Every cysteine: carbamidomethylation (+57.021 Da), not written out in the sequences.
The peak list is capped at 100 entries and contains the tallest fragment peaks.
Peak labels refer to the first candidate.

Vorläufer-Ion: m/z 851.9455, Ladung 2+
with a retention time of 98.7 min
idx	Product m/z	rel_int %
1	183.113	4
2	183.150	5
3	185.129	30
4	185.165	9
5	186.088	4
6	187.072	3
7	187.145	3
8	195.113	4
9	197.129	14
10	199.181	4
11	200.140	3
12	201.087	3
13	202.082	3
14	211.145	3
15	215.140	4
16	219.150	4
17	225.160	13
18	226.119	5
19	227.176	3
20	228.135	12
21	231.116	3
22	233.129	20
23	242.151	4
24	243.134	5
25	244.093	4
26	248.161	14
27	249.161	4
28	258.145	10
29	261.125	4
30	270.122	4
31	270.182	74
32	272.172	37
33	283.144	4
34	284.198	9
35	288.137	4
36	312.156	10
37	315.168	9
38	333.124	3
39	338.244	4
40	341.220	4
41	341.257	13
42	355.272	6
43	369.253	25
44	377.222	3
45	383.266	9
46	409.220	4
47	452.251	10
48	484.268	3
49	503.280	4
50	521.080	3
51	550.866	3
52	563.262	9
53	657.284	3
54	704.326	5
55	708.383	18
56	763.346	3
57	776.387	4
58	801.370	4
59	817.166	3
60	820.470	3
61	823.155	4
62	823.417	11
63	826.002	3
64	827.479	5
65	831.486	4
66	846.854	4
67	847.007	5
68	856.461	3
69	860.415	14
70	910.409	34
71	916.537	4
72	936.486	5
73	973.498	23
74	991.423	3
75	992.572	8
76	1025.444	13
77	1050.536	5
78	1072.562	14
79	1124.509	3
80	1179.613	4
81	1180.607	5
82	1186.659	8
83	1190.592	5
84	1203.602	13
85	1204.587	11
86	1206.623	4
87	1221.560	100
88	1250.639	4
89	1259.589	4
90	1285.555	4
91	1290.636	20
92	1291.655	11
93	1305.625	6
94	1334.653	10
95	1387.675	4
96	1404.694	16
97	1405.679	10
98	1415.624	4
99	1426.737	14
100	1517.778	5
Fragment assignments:
y4: 563.262
y6: 763.346
y7: 910.409
y8: 1025.444
y9: 1124.509
y10: 1221.560
y11: 1334.653
b3: 270.182
b4: 369.253
a4: 341.257
internal PVD: 312.156
Plausible peptides:
1) GLVVIPVDFAEQMER: almost certain, 99%
Mods: none; Chemical formula: C76H123N19O23S; Backbone bonds with an ion: 8 of 14; Order not shown by the fragments: G1-V3, A10-E11, Q12-R15

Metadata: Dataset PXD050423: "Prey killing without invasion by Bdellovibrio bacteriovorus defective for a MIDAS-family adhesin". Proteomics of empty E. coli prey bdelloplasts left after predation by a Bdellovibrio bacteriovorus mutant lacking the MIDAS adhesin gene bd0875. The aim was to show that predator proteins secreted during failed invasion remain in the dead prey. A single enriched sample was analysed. Sample details: organism: Escherichia coli prey with Bdellovibrio bacteriovorus predator; strain: B. bacteriovorus HD100 Δbd0875 on E. coli S17-1; material: empty bdelloplasts enriched by Percoll gradient; genotype: predator deletion of bd0875 (MIDAS adhesin). Protein cleavage by trypsin. Spectra were recorded on Q Exactive using HCD fragmentation.